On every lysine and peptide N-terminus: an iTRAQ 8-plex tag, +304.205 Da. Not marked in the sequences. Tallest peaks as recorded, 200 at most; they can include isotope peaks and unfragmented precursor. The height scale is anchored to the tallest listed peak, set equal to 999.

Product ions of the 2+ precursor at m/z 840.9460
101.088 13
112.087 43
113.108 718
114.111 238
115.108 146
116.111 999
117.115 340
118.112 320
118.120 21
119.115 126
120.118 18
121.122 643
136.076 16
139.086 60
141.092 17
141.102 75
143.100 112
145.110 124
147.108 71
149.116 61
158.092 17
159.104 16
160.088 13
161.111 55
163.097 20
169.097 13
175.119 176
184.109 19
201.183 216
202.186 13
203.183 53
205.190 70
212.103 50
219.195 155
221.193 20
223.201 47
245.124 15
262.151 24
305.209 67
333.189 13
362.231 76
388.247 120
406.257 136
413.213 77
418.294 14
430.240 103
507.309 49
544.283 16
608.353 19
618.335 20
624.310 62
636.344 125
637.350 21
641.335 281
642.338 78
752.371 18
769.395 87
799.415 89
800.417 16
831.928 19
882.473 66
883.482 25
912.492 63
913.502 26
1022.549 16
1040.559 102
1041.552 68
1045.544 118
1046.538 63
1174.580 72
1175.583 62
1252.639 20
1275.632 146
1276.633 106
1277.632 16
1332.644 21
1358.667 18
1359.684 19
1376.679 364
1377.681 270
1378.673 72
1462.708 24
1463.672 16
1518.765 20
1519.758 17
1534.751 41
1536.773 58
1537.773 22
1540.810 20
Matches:
- TTEYLQPNPASR: near certain, 99%
Modified residues: only the fixed ones | Molecular formula: C66[13C]7H117N20[15N]O24 | Precursor error: -0.7 ppm | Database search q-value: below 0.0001 | Taxon: Acanthochromis polyacanthus | Order not shown by the fragments: none
Peak identities: 112.087 Imm-R-17; 113.108 reporter; 114.111 reporter; 115.108 reporter; 116.111 reporter; 117.115 reporter; 118.112 reporter; 118.120 reporter; 119.115 reporter; 120.118 reporter; 121.122 reporter; 136.076 Imm-Y; 141.102 internal PA-28; 158.092 y1-17; 169.097 internal PA; 175.119 y1; 184.109 internal PN-28; 212.103 internal PN; 245.124 y2-17; 262.151 y2; 333.189 y3; 406.257 b1; 413.213 y4-17; 430.240 y4; 507.309 b2; 544.283 y5; 608.353 a3; 618.335 b3-18; 624.310 y6-17; 636.344 b3; 637.350 b3+i; 641.335 y6; 642.338 y6+i; 752.371 y7-17; 769.395 y7; 799.415 b4; 800.417 b4+i; 831.928 prec-18^2; 882.473 y8; 883.482 y8+i; 912.492 b5; 913.502 b5+i; 1022.549 b6-18; 1040.559 b6; 1045.544 y9; 1174.580 y10; 1175.583 y10+i; 1275.632 y11; 1276.633 y11+i; 1277.632 y11+2i

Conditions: Species: Acanthochromis polyacanthus. Digestion of the proteins employed trypsin. The measurements were made on Q Exactive HF.